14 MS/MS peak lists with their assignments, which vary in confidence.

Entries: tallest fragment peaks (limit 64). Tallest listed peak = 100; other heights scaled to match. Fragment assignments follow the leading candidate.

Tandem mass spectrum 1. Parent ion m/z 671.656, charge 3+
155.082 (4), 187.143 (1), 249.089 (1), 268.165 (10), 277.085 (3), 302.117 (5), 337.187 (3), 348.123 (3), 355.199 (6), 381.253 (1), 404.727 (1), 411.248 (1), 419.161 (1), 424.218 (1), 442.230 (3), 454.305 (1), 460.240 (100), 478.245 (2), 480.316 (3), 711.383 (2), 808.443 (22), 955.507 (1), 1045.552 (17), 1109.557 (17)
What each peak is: y3 +HVR = 411.25, y7 = 808.44, y7++ = 404.73, y8++ +M[Oxidation] = 478.25, y10 +PG = 1109.56, b2 +M[Oxidation]E = 277.09, b3 +A = 348.12, b4 +A = 419.16, y10-CH4SO = 1045.55, a2 = 249.09, PGM[Oxidation] internal = 302.12
Shortlist:
* M[Oxidation]EAATLDGVPGM[Oxidation]PSNVHVR (confidence 90%)

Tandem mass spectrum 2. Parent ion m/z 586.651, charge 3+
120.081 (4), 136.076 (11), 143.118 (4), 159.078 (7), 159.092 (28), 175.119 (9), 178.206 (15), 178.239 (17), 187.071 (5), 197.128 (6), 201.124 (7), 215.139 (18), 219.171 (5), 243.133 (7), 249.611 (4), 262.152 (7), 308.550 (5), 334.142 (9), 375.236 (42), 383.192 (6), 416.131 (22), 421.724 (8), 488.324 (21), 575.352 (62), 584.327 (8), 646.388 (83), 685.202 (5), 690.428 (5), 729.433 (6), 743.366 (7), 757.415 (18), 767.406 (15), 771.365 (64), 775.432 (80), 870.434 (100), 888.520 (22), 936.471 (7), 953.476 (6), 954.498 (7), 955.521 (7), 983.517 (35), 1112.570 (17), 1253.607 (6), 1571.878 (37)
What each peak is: y1 +R = 175.12, y2 +S = 262.15, y3 +L = 375.24, y4 +L = 488.32, y5 +S = 575.35, y6 +A = 646.39, y7 +E = 775.43, y8 +L = 888.52, y14 = 1571.88, b2 +GE = 187.07, b7 = 771.37, b8 +V = 870.43, b9 +L = 983.52, b10 +E = 1112.57, y7-H2O = 757.42, b12-NH3 = 1253.61, a2 = 159.08, a7 = 743.37, a9 = 955.52, SL internal = 201.12, LE-CO internal = 215.14, LE internal = 243.13
Shortlist:
* GEDARLEVLEASLLSR (confidence 99%)

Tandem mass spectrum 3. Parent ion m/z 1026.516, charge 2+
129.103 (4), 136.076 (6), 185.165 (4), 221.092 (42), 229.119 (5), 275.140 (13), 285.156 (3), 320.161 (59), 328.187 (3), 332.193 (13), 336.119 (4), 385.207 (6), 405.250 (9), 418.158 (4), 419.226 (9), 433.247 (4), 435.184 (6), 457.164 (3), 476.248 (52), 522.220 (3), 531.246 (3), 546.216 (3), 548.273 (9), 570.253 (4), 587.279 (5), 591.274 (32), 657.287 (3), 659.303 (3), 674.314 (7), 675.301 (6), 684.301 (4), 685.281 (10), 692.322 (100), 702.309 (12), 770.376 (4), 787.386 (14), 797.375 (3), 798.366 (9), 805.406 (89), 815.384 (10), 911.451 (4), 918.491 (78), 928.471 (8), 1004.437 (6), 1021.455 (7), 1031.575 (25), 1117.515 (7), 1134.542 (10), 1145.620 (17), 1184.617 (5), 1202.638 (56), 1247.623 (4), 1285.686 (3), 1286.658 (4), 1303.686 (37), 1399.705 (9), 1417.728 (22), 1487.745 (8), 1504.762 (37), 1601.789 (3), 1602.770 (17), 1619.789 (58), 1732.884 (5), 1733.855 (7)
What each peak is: y3 +GQK = 332.19, y4 +S = 419.23, y5 +G = 476.25, y6 +D = 591.27, y7 +T = 692.32, y8 +I = 805.41, y9 +I = 918.49, y10 +I = 1031.58, y11 +N = 1145.62, y12 +G = 1202.64, y13 +T = 1303.69, y14 +N = 1417.73, y15 +S = 1504.76, y16 +D = 1619.79, y17 +I = 1732.88, b2 +YG = 221.09, b3 +V = 320.16, b4 +I = 433.25, b5 +D = 548.27, b10 = 1021.46, b11 +I = 1134.54, b12 +I = 1247.62, y1-H2O = 129.10, y7-H2O = 674.31, y7-NH3 = 675.30, y13-H2O = 1285.69, y13-NH3 = 1286.66, y15-NH3 = 1487.75, y16-H2O = 1601.79, y16-NH3 = 1602.77, b10-NH3 = 1004.44, b11-NH3 = 1117.52, a4 = 405.25, ID internal = 229.12, GNI internal = 285.16, VID internal = 328.19, GVID internal = 385.21, DSNT internal = 418.16, imm(Y) = 136.08
Shortlist:
* YGVIDSNTGNIIITDGSGQK (confidence 99%)

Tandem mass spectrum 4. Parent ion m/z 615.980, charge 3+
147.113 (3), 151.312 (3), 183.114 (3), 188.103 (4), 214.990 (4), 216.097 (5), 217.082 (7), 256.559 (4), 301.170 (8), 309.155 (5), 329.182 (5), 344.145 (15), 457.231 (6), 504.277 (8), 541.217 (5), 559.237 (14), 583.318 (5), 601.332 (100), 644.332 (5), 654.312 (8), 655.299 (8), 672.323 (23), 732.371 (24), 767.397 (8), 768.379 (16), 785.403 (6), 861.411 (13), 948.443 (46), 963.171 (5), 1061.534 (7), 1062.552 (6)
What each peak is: y1 +K = 147.11, y4 +TQQ = 504.28, y5 +P = 601.33, y5++ = 301.17, y6 +M = 732.37, y7 +E = 861.41, y8 +S = 948.44, y9 +L = 1061.53, b2 +NT = 216.10, b3 +L = 329.18, b5 +DD = 559.24, b6 +I = 672.32, b7 +I = 785.40, y5-H2O = 583.32, b6-H2O = 654.31, b6-NH3 = 655.30, b7-H2O = 767.40, b7-NH3 = 768.38, a2 = 188.10, SE internal = 217.08, LDD internal = 344.15, LDDI internal = 457.23
Shortlist:
* NTLDDIILSEMPTQQK (confidence 99%)

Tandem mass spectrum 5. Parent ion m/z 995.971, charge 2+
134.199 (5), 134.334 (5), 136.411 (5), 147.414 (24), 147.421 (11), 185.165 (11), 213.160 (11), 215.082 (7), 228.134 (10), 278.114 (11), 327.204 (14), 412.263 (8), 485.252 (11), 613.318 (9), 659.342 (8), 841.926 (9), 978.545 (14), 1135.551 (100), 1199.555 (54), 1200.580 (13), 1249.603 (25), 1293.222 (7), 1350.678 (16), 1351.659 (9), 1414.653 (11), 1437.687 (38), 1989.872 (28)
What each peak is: y3 +FYR = 485.25, y9 = 1199.56, y11 +TN = 1414.65, b2 +VL = 213.16, b3 +N = 327.20, y9-CH4SO = 1135.55, y10-CH4SO = 1249.60, y12-CH4SO = 1437.69, a2 = 185.17
Shortlist:
* VLNYSTNPNEM[Oxidation]VQFYR (confidence 90%)

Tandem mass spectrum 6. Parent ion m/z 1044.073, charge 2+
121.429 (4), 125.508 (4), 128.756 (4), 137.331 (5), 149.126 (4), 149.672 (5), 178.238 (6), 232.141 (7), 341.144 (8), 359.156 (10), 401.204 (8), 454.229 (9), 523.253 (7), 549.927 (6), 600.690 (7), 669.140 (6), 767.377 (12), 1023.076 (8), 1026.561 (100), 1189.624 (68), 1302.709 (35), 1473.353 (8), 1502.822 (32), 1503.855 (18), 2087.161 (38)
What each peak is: y9 = 1026.56, y10 +Y = 1189.62, y11 +L = 1302.71, y13 +SL = 1502.82, b4 = 359.16, b4-H2O = 341.14, b5-H2O = 454.23, EGTL internal = 401.20
Shortlist:
* AEGTLISLLYPAQNQDLIK (confidence 90%)

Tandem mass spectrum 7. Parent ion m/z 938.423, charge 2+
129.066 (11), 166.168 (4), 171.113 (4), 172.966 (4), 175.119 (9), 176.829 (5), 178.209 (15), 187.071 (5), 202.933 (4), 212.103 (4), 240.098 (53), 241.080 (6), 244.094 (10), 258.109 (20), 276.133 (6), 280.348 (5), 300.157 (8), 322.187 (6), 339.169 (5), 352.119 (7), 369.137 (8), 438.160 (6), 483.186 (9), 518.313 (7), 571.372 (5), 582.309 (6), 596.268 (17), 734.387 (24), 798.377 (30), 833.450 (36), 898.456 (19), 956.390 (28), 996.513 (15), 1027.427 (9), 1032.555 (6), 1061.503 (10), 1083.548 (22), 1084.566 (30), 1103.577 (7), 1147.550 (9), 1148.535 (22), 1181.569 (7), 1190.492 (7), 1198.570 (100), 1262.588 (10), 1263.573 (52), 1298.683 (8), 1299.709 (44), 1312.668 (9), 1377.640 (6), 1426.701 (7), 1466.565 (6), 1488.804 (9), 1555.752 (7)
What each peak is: y1 +R = 175.12, y2 +F = 322.19, y4 +M[Oxidation]L = 582.31, y6 +TD = 798.38, y9 +SYV = 1147.55, y10 +D = 1262.59, b2 +EQ = 258.11, y4-CH4SO = 518.31, y6-CH4SO = 734.39, y7-CH4SO = 833.45, y8-CH4SO = 996.51, y9-CH4SO = 1083.55, y10-CH4SO = 1198.57, b2-H2O = 240.10, b2-NH3 = 241.08, b3-H2O = 369.14, b4-H2O = 483.19, b5-H2O = 596.27
Shortlist:
* EQENLDSYVTDM[Oxidation]LFR (confidence 99%)

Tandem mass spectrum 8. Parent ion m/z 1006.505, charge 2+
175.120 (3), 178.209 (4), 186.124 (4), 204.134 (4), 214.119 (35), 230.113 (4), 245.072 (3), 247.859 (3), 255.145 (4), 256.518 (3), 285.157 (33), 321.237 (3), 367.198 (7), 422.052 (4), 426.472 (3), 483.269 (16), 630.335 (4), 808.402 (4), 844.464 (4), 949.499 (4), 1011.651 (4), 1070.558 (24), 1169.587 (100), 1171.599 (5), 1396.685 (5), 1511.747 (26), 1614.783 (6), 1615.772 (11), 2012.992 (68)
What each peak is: y1 +R = 175.12, y4 +PNP = 483.27, y5 +F = 630.34, y10 = 1169.59, y13 +DNL = 1511.75, b3 +ASA = 230.11, y2-NH3 = 255.15
Shortlist:
* ASAATVDNLPQGAWFPNPR (confidence 90%)

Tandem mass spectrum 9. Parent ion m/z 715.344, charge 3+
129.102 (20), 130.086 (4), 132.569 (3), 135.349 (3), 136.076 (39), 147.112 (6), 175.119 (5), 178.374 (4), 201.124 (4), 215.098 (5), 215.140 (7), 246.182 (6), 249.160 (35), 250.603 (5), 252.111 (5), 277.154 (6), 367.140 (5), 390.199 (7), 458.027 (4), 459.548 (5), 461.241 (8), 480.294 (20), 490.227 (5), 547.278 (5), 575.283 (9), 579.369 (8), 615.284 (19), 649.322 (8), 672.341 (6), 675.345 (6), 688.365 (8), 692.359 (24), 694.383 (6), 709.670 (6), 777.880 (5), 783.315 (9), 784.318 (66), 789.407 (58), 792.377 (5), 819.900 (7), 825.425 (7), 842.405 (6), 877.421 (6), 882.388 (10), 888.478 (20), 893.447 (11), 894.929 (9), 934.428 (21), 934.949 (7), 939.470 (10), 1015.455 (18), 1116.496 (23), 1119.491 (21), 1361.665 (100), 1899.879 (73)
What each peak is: y1 +K = 147.11, y4 +GGE = 390.20, y5 +A = 461.24, y6 +N = 575.28, y7 +I = 688.37, y8 +T = 789.41, y9 +V = 888.48, y13++ = 672.34, y16++ +HAS = 819.90, y19++ +DGG = 934.43, b2 +YL = 277.15, b11 = 1119.49, b16++ = 842.41, b19++ +AGG = 934.95, y1-H2O = 129.10, y1-NH3 = 130.09, a2 = 249.16, p-NH3+++ = 709.67, GGH internal = 252.11, DGGH internal = 367.14, imm(Y) = 136.08
Shortlist:
* YLDGGHASGFNHVTINAGGEK (confidence 99%)

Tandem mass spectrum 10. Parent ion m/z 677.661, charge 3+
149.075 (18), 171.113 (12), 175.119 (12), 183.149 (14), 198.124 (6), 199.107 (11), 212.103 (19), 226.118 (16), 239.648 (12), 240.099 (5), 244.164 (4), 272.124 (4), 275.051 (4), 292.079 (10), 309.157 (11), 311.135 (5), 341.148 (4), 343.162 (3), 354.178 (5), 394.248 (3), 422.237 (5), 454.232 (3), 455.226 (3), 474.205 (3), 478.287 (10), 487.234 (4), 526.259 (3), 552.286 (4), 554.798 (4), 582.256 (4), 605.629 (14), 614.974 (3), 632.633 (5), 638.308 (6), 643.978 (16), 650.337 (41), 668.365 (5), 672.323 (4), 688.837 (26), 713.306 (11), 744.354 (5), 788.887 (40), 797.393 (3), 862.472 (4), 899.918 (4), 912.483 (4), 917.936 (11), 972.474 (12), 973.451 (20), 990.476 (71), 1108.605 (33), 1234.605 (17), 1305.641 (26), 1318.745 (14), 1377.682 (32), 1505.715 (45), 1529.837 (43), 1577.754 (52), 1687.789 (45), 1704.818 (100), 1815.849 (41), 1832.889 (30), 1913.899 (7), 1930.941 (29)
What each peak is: y1 +R = 175.12, y3 +FR = 478.29, y3++ = 239.65, y5 +GD = 650.34, y9 = 990.48, y10++ +L = 552.29, y11 +M = 1234.61, y12 +A = 1305.64, y13++ +A = 688.84, y14 +E = 1505.72, y15++ +A = 788.89, y16 +Q = 1704.82, y17 +Q = 1832.89, y18+++ +P = 643.98, b2 +TP = 199.11, b4 +QQ = 455.23, b5 +A = 526.26, b8 +EAA = 797.39, y9-H2O = 972.47, y9-NH3 = 973.45, y9-NH3++ = 487.23, y14-H2O++ = 744.35, y16-NH3 = 1687.79, y17-NH3 = 1815.85, b3-H2O = 309.16, a2 = 171.11, PQ-CO internal = 198.12, PQ internal = 226.12, AEA internal = 272.12, PGAD internal = 341.15, AEAA internal = 343.16, PQQ internal = 354.18
Shortlist:
* TPQQAEAAMLPGADGDFRR (confidence 99%)

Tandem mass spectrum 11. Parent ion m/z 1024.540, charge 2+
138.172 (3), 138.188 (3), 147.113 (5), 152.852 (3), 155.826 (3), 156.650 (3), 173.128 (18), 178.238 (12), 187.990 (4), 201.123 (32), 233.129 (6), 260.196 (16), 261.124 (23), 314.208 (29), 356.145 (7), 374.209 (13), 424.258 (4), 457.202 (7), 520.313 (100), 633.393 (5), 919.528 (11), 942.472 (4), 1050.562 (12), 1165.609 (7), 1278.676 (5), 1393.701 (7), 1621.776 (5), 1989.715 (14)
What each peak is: y1 +K = 147.11, y2 +I = 260.20, y4 +PY = 520.31, y5 +L = 633.39, y8 +GTQ = 919.53, y9 +M = 1050.56, y10 +D = 1165.61, y11 +L = 1278.68, y14 +NDN = 1621.78, b2 +SL = 201.12, b3 +I = 314.21, a2 = 173.13, PY-CO internal = 233.13, PY internal = 261.12, LPY internal = 374.21, INDN internal = 457.20
Shortlist:
* SLIINDNLDMGTQLPYIK (confidence 50%)
* SLIINDNLDMGTQIPYIK (confidence 50%)
I/L variants: identical fragment masses.

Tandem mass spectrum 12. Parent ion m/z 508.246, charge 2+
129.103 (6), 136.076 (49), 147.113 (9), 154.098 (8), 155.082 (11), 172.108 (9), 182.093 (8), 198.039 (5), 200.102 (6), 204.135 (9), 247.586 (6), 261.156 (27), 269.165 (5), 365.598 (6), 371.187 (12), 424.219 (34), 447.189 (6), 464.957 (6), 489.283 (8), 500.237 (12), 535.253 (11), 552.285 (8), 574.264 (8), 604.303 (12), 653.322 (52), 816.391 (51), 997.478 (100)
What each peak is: y1 +K = 147.11, y2 +G = 204.14, y3 +G = 261.16, y4 +Y = 424.22, y6 +TQ = 653.32, y7 +Y = 816.39, b2 +QA = 200.10, y1-H2O = 129.10, y5-NH3 = 535.25, b2-H2O = 182.09, b4-NH3 = 447.19, b5-H2O = 574.26, a2 = 172.11, imm(Y) = 136.08
Shortlist:
* QAYTQYGGK (confidence 99%)

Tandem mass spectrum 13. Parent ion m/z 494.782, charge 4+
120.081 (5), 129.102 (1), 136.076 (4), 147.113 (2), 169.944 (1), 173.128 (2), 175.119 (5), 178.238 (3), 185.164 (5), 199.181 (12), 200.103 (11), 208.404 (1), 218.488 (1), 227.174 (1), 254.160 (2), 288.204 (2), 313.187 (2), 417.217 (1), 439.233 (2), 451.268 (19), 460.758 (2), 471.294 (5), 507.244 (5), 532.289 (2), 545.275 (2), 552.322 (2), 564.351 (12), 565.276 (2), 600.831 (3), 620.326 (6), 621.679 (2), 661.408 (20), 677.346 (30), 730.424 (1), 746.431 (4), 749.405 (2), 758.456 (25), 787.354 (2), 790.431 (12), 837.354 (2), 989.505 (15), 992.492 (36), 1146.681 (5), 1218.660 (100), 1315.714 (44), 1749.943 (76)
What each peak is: y1 +R = 175.12, y2 +L = 288.20, y3 +Y = 451.27, y4 +L = 564.35, y5 +P = 661.41, y6 +P = 758.46, y15 = 1749.94, y16+++ +I = 621.68, b2 +LI = 227.17, b10++ = 552.32, b11 +D = 1218.66, b12 +P = 1315.71, b11-H2O++ = 600.83, a2 = 199.18, PR internal = 254.16, imm(Y) = 136.08
Shortlist:
* LIPRPARPSDDPPLYLR (confidence 99%)

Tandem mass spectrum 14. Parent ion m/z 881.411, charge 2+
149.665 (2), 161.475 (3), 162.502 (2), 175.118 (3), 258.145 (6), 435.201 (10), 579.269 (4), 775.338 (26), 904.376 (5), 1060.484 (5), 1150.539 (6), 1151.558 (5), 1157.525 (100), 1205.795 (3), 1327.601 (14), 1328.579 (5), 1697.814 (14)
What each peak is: y1 +R = 175.12, y3 +ME = 435.20, y6 +PQD = 775.34, y7 +E = 904.38, y9 +GV = 1060.48, y10 +P = 1157.53, y10++ = 579.27, b3 +GVT = 258.15, b13 = 1327.60
Shortlist:
* GVTISM[Oxidation]PGVEPQDMER (confidence 90%)

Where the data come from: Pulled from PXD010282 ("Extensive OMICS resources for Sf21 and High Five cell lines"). Species listed for the study: Spodoptera frugiperda and Trichoplusia ni. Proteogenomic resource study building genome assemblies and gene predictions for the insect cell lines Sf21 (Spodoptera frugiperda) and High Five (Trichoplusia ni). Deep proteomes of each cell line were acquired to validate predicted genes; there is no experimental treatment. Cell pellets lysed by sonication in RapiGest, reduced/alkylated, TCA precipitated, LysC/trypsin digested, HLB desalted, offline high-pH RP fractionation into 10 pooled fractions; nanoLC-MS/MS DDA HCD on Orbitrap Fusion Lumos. Digestion protease: trypsin. The software merged each recognised isotope cluster into one peak at charge 1.